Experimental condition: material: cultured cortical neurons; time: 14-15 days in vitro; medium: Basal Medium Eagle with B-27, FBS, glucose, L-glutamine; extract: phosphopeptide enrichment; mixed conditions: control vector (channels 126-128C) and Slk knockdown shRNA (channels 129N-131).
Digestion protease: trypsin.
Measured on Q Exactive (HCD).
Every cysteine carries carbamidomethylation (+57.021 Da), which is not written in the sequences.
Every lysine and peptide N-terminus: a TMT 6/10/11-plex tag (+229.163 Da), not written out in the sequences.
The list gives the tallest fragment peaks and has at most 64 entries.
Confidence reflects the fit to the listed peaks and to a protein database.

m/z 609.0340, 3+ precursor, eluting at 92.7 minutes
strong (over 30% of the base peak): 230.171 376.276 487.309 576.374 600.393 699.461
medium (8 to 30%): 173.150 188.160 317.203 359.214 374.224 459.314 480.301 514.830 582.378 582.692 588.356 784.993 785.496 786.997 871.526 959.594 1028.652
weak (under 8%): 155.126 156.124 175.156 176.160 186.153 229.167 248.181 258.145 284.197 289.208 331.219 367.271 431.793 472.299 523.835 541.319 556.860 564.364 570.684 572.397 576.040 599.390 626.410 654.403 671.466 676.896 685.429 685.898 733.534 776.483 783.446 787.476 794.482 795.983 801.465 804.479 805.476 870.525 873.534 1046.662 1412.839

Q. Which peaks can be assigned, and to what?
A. 230.171 intact tag, 284.197 int GIL, 289.208 a(1), 317.203 b(1), 367.271 y(2)^2+, 374.224 b(2), 376.276 y(1), 431.793 y(3)^2+, 459.314 a(3), 487.309 b(3), 514.830 y(5)-H3PO4^2+, 564.364 y(6)-H3PO4^2+, 572.397 a(4), 576.374 precursor-H3PO4^3+, 582.378 b(4)-H2O, 600.393 b(4), 671.466 a(5), 699.461 b(5), 733.534 y(2), 1028.652 y(5)-H3PO4

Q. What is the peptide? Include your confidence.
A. SGILVPS(ph)EKK
Probability: 0.99